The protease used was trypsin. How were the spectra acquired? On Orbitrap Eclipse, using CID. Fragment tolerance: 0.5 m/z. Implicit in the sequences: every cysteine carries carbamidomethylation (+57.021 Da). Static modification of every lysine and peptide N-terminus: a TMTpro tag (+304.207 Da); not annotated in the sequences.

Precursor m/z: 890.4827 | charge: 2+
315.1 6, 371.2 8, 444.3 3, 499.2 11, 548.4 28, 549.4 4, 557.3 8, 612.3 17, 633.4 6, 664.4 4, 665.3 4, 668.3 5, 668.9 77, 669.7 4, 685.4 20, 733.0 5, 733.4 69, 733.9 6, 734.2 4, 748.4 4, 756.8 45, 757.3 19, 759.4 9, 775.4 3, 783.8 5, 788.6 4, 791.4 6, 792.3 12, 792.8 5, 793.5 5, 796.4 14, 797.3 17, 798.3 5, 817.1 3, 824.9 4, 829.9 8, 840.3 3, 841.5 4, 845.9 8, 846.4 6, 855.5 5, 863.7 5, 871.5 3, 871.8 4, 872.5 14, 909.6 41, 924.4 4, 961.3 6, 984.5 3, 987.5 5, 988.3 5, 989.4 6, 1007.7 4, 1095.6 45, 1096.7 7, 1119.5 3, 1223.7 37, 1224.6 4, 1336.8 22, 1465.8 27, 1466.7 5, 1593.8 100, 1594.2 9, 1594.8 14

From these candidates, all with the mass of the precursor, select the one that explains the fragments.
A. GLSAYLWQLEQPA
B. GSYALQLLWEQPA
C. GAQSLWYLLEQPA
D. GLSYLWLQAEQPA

Answer: A, GLSAYLWQLEQPA.

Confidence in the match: 99%
What each peak is: 315.1 [y3], 444.3 [y4], 557.3 [y5], 633.4 [b4], 668.3 [y6-NH3], 685.4 [y6], 796.4 [b5], 871.5 [y7], 909.6 [b6], 984.5 [y8], 1095.6 [b7], 1096.7 [b7 isotope], 1223.7 [b8], 1224.6 [b8 isotope], 1336.8 [b9], 1465.8 [b10], 1466.7 [b10 isotope], 1593.8 [b11]